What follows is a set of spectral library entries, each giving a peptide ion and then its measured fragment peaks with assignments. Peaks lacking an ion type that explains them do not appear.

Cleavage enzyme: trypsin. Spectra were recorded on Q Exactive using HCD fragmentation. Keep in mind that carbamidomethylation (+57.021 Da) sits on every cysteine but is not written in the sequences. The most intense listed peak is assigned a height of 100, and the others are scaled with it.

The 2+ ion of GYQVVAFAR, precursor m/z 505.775
72.08/92.7 immonium V
84.04/37.3 immonium Q-NH3
101.07/70.1 immonium Q
120.08/100.0 immonium F
136.08/83.3 immonium Y
175.12/71.0 y(1)
193.10/73.9 a(2)
221.09/26.7 b(2)
349.15/30.5 b(3)
464.26/33.0 y(4)
563.33/69.5 y(5)
662.40/57.3 y(6)
790.46/20.1 y(7)
Conf.: firm